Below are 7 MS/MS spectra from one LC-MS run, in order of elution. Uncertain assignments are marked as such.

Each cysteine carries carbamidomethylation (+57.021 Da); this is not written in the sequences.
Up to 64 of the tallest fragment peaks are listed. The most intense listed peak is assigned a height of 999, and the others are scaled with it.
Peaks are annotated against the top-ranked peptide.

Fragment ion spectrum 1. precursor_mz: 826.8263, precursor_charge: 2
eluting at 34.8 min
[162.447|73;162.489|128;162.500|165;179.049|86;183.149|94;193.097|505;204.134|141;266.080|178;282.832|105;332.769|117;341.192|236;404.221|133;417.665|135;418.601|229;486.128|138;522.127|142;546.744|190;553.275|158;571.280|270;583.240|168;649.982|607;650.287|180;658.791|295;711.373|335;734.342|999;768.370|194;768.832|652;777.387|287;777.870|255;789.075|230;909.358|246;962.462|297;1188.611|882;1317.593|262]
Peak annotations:
m/z 204.134: y_2
m/z 341.192: y_3
m/z 571.280: y_5
m/z 734.342: y_6
m/z 962.462: y_8
m/z 553.275: y_5-H2O
m/z 193.097: a_2
Best candidate: GYTSDS(ph)EVYTEHGK
P(correct): 40%
Could also be: GYTS(ph)DSEVYTEHGK [35%]; GYT(ph)SDSEVYTEHGK [5%]; GY(ph)TSDSEVYTEHGK [5%]
The doubt is over which residue is modified.

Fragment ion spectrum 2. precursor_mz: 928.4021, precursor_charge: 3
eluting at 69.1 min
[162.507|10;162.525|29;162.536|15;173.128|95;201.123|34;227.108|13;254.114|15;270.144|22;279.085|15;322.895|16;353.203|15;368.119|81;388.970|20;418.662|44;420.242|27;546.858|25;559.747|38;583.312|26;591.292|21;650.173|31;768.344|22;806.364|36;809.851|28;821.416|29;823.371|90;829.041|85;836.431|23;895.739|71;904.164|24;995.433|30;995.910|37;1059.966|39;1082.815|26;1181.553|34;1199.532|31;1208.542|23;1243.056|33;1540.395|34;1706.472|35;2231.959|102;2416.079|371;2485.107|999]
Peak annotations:
m/z 420.242: y_4
m/z 583.312: y_5
m/z 821.416: y_7
m/z 1181.553: y_10
m/z 591.292: y_10++
m/z 809.851: y_14++
m/z 995.433: y_17++
m/z 1059.966: y_18++
m/z 2231.959: y_19
m/z 2416.079: y_21
m/z 1208.542: y_21++
m/z 201.123: b_2
m/z 368.119: b_3
m/z 1199.532: y_21-H2O++
m/z 2485.107: y_22-H3PO4
m/z 1243.056: y_22-H3PO4++
m/z 270.144: b_3-H3PO4
m/z 173.128: a_2
m/z 895.739: parent-H3PO4+++
Best candidate: SIS(ph)PSLEEQNHNADSSWTHYSSVK
P(correct): 90%

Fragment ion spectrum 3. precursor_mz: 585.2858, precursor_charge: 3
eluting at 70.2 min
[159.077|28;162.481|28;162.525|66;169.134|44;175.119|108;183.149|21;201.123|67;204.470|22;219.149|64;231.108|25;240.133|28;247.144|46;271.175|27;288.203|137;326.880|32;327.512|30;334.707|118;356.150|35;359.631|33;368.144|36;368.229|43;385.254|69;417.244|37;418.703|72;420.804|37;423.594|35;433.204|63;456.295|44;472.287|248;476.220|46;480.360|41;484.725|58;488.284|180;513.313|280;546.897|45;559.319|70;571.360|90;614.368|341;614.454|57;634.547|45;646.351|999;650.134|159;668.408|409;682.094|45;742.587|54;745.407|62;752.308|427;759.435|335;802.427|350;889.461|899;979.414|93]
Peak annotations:
m/z 175.119: y_1
m/z 288.203: y_2
m/z 385.254: y_3
m/z 456.295: y_4
m/z 513.313: y_5
m/z 614.368: y_6
m/z 745.407: y_7
m/z 802.427: y_8
m/z 889.461: y_9
m/z 752.308: b_6
m/z 433.204: b_7++
m/z 271.175: y_2-NH3
m/z 368.229: y_3-NH3
m/z 368.144: b_6-NH3++
m/z 159.077: internal TG
m/z 201.123: internal IS
Best candidate: SRS(ph)LNNISGMTGAPLR
P(correct): 55%
Could also be: S(ph)RSLNNISGMTGAPLR [45%]
The doubt is over which residue is modified.
Further peaks fit a co-eluting peptide: VFDKDGNGYISAAELR (3+, m/z 585.63): b_2 247.144, y_3 417.244, y_4 488.284, y_5 559.319, y_6 646.351, y_7 759.435

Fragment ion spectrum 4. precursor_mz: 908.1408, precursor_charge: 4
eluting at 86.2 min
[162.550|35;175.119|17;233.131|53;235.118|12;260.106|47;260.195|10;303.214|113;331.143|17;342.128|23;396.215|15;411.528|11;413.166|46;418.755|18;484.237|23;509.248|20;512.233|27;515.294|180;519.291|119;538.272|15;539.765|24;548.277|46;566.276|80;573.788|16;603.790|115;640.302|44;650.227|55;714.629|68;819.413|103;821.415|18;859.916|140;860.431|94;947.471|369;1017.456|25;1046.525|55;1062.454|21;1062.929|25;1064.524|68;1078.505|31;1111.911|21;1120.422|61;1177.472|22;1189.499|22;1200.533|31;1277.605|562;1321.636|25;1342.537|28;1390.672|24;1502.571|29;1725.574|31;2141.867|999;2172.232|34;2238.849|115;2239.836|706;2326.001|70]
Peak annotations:
m/z 175.119: y_1
m/z 303.214: y_2
m/z 515.294: y_4
m/z 1017.456: y_8
m/z 1189.499: y_10
m/z 2239.836: y_19
m/z 1120.422: y_19++
m/z 566.276: b_5
m/z 819.413: b_8
m/z 947.471: b_9
m/z 1078.505: b_10
m/z 539.765: b_10++
m/z 603.790: b_11++
m/z 1277.605: b_12
m/z 1390.672: b_13
m/z 1502.571: y_13-H3PO4
m/z 2141.867: y_19-H3PO4
m/z 1111.911: y_19-NH3++
m/z 2326.001: y_21-H3PO4
m/z 1200.533: b_23-H3PO4++
m/z 233.131: a_2
m/z 235.118: internal PH
m/z 260.106: internal QM
m/z 331.143: internal MQA
m/z 342.128: internal PED
m/z 413.166: internal PEDA
m/z 512.233: internal PEDAV
Best candidate: M(ox)LPHAPGVQMQAIPEDAVQEDS(ph)GDEEEDPDKR
P(correct): 90%

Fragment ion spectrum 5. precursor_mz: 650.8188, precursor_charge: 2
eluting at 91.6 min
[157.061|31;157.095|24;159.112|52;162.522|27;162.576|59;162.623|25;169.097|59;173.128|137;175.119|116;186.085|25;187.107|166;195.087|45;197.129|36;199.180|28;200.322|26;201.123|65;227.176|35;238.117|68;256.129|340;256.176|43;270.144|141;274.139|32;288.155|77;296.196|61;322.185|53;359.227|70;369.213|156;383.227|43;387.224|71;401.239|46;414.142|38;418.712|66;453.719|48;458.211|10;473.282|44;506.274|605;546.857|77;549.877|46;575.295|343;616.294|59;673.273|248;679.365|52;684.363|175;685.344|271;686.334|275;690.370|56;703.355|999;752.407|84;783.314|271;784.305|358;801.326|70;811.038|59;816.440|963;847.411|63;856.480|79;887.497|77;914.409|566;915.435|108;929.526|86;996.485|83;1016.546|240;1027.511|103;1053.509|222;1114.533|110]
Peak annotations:
m/z 175.119: y_1
m/z 322.185: y_2
m/z 506.274: y_4
m/z 673.273: y_5
m/z 801.326: y_6
m/z 914.409: y_7
m/z 1027.511: y_8
m/z 1114.533: y_9
m/z 187.107: b_2
m/z 274.139: b_3
m/z 387.224: b_4
m/z 575.295: y_5-H3PO4
m/z 288.155: y_5-H3PO4++
m/z 703.355: y_6-H3PO4
m/z 783.314: y_6-H2O
m/z 784.305: y_6-NH3
m/z 816.440: y_7-H3PO4
m/z 929.526: y_8-H3PO4
m/z 1016.546: y_9-H3PO4
m/z 169.097: b_2-H2O
m/z 256.129: b_3-H2O
m/z 369.213: b_4-H2O
m/z 159.112: a_2
m/z 359.227: a_4
m/z 173.128: internal SL-CO
m/z 199.180: internal LL-CO
m/z 201.123: internal SL
m/z 227.176: internal LL
m/z 401.239: internal SSLL
Best candidate: VSSLLQS(ph)PSFR
P(correct): 98%

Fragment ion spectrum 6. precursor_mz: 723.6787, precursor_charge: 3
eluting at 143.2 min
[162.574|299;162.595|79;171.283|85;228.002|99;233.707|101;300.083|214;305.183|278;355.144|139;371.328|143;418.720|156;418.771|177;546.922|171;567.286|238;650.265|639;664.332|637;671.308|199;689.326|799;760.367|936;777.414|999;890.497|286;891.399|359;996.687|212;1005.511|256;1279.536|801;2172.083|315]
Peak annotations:
m/z 305.183: y_3
m/z 664.332: y_6
m/z 777.414: y_7
m/z 890.497: y_8
m/z 1005.511: y_9
m/z 689.326: b_6
m/z 760.367: b_7
m/z 891.399: b_8
m/z 1279.536: b_12
m/z 671.308: b_6-H2O
Best candidate: KADCTIAMADSDLLDLMTGK
P(correct): 90%

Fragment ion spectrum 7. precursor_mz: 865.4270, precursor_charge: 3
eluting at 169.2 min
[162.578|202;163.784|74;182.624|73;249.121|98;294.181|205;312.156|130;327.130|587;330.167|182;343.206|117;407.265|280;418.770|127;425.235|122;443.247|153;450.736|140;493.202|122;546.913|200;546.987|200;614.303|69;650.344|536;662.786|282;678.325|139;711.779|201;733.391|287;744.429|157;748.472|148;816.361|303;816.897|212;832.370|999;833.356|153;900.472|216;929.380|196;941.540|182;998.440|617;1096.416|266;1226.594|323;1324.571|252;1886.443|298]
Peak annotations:
m/z 343.206: y_3
m/z 832.370: y_7
m/z 1096.416: y_9
m/z 711.779: y_13++
m/z 443.247: b_4
m/z 998.440: y_9-H3PO4
m/z 1324.571: y_13-H3PO4
m/z 662.786: y_13-H3PO4++
m/z 425.235: b_4-H2O
m/z 294.181: internal PPV
m/z 312.156: internal LSE-H2O
m/z 327.130: internal PGGD
m/z 330.167: internal LSE
m/z 407.265: internal LPPV
Best candidate: LLSELPLPPVLPGGDPS(ph)PPQS(ph)PAR
P(correct): 60%

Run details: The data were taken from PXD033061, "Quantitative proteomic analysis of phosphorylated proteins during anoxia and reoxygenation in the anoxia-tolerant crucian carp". Taxon: Carassius carassius. Sample conditions: material: brain; extract: phosphopeptides (TiO2 enrichment). Enzymatic digestion was performed using trypsin. The mass spectrometer used for acquisition was Q Exactive.